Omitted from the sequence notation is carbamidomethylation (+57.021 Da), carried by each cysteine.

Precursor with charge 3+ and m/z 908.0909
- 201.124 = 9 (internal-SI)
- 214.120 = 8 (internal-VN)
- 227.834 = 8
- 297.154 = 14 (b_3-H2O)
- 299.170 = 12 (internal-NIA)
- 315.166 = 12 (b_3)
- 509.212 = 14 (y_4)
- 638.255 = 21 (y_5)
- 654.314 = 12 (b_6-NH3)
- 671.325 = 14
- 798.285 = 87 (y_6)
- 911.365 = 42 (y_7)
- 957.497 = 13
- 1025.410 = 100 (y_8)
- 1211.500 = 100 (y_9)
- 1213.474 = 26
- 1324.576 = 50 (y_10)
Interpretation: NSIENIANETVNVLWNICECSSR 90%
Molecular formula: C112H180N34O41S2 | Theoretical neutral mass: 2721.2487 Da | Intensity explained: 89% | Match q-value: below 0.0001 | Protein match: HEAT repeat-containing protein 3 (HEATR3, Q7Z4Q2)

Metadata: Sampled organism(s): Homo sapiens. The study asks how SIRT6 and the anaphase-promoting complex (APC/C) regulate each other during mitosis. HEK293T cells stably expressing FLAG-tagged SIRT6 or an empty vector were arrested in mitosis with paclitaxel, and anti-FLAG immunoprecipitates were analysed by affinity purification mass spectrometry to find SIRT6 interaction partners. Conditions of this sample: strain: HEK293T; material: cells; treatment: paclitaxel (mitotic arrest); time: mitosis; medium: DMEM with 10% fetal bovine serum; extract: anti-FLAG immunoprecipitation, in-gel digest. The peptides result from digestion with trypsin. MS2 spectra: HCD, acquired on Q Exactive HF.